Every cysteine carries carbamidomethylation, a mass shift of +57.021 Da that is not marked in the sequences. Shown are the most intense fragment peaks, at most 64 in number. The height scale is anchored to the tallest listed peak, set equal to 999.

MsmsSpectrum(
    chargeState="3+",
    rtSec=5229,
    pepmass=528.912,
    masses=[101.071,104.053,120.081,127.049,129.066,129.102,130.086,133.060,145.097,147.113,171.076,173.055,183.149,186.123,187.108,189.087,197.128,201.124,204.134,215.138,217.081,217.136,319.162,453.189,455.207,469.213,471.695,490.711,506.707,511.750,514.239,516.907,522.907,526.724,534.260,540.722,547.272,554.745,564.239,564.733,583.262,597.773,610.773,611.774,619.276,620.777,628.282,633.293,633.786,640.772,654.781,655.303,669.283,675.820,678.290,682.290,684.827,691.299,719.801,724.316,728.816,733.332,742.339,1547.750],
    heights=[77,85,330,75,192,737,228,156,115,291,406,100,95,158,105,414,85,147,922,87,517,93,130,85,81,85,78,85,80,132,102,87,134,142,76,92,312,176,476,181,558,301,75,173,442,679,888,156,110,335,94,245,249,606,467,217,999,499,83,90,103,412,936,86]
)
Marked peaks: 147.11 -> y1+ +K, 204.13 -> y2+ +G, 319.16 -> y3+ +D, 554.75 -> y11++, 628.28 -> y12++ +F, 684.83 -> y13++ +I, 742.34 -> y14++ +D, 217.08 -> b2+ +TD, 129.10 -> y1-H2O+, 130.09 -> y1-NH3+, 186.12 -> y2-H2O+, 187.11 -> y2-NH3+, 619.28 -> y12-H2O++, 675.82 -> y13-H2O++, 733.33 -> y14-H2O++, 189.09 -> a2+, 522.91 -> parent-H2O+++, 173.06 -> internal DG, 120.08 -> Imm-F
Possible peptides:
  TDIFNALEGGPLDGK with a calcium ion in place of two protons (+37.947 Da) (unlocalised): 0.90
Protein: CBS domain-containing protein (Mp_1g08300, A0AAF6AMW5) | Protein positions: 229-243 | Precursor neutral mass: 1583.714 Da

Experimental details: The analysed material came from Marchantia polymorpha. Recorded for this sample: run type: fraction series; material: thallus with rhizoids; pooled conditions: Tak-1, Tak-2, Mpfer-1, Mpmri-1; extract: strong cation exchange fractionation; fraction: SCX fraction 5. Cleavage enzyme: trypsin. Spectra from Q Exactive Plus, fragmentation method HCD.